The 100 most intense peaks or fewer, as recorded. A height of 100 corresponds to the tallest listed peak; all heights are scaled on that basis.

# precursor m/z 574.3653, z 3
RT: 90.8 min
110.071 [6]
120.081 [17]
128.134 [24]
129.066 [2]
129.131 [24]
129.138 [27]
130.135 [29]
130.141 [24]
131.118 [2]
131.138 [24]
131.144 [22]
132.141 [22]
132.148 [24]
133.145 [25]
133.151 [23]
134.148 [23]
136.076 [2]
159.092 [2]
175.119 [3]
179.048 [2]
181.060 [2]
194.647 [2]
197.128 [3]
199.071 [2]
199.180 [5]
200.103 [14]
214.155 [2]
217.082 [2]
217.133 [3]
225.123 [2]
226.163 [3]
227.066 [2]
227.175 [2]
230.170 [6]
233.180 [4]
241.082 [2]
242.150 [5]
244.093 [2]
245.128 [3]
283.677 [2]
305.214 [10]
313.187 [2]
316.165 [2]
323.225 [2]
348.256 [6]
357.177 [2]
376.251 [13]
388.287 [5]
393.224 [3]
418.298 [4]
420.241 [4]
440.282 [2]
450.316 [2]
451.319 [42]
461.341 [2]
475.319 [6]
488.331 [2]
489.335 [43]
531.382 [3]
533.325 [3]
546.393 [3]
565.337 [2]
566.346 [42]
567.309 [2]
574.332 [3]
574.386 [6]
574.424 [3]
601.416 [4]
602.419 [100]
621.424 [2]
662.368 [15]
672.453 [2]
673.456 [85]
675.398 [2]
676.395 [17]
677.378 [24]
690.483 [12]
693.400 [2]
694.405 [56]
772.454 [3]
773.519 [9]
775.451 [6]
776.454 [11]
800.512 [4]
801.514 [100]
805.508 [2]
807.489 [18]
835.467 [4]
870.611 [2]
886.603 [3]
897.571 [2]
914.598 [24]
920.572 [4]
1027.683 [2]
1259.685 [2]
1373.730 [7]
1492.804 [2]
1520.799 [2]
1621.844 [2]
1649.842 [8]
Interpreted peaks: reporter ion = 128.134, reporter ion = 129.131, reporter ion = 129.138, reporter ion = 130.135, reporter ion = 130.141, reporter ion = 131.138, reporter ion = 131.144, reporter ion = 132.141, reporter ion = 132.148, reporter ion = 133.145, reporter ion = 133.151, reporter ion = 134.148, internal LL-CO = 199.180, internal AQ = 200.103, internal QL-CO = 214.155, y1 2+ = 226.163, internal LL = 227.175, internal QL = 242.150, internal QD = 244.093, y2 2+ = 283.677, intact tag = 305.214, internal LAQ = 313.187, a1 = 348.256, internal IQD = 357.177, b1 = 376.251, y1 = 451.319, a2 = 461.341, b2 = 489.335, y2 = 566.346, b3 = 602.419, b4 = 673.456, y3-H2O = 676.395, y3-NH3 = 677.378, y3 = 694.405, a5 = 773.519, b5 = 801.514, y4 = 807.489, a6 = 886.603, b6-NH3 = 897.571, b6 = 914.598, y5 = 920.572, b7 = 1027.683
Likeliest peptide: [+304.2071]-ALLAQLIQDK[+304.2071] (0.99)
Molecular formula: C66[13C]14H139N15[15N]4O21
Mass error: -0.2 ppm
Share of listed intensity explained: 81%

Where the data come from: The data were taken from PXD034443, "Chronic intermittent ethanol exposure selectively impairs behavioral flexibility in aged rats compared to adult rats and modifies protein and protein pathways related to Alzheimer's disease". Organism: Rattus norvegicus. Conditions of this sample: material: hippocampus; time: aged (70 weeks old at start); tmt mix: ethanol gavage and water gavage rats; fraction: 21. Enzyme: trypsin. Spectra were acquired on Q Exactive HF.